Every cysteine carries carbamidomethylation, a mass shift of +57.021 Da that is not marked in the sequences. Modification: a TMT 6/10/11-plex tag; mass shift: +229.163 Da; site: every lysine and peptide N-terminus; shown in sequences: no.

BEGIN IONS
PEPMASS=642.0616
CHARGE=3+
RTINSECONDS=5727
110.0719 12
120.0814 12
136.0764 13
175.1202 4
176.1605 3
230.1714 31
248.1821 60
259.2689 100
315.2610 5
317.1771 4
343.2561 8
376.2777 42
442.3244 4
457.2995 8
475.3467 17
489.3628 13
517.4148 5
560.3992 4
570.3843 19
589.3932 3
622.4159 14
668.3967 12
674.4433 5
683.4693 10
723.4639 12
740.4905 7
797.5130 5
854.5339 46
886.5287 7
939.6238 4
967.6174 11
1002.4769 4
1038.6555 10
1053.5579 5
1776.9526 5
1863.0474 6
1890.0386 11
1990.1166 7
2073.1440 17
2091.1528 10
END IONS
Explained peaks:
* 376.2777 = y1 +K
* 475.3467 = y2 +V
* 622.4159 = y3 +F
* 723.4639 = y4 +T
* 886.5287 = y5 +Y
* 457.2995 = b2 +NL
* 570.3843 = b3 +I
* 683.4693 = b4 +I
* 740.4905 = b5 +G
* 797.5130 = b6 +G
* 854.5339 = b7 +G
* 967.6174 = b8 +L
* 1038.6555 = b9 +A
* 939.6238 = a8
* 120.0814 = imm F
* 136.0764 = imm Y
* 230.1714 = whole tag
Candidate peptides:
1. NLIIGGGLAYTFVK - secure, 98%
Formula: C86[13C]8H152N18[15N]2O22 | Precursor mass error: +1.6 ppm | Intensity explained: 46% | Bonds covered: 12 of 13 | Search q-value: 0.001 | From protein: Phosphoglycerate kinase (pgk, P40924) | Location: 214-227 | Species: Bacillus subtilis | Measured neutral mass: 1923.163 Da

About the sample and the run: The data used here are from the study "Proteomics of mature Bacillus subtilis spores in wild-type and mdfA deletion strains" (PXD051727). Organism(s): Bacillus subtilis PY79. Sample details: strain: PY79; material: mature spores; extract: high pH reversed-phase peptide fraction; fraction: 8. Digestion protease: trypsin. Mass spectrometer: Orbitrap Fusion.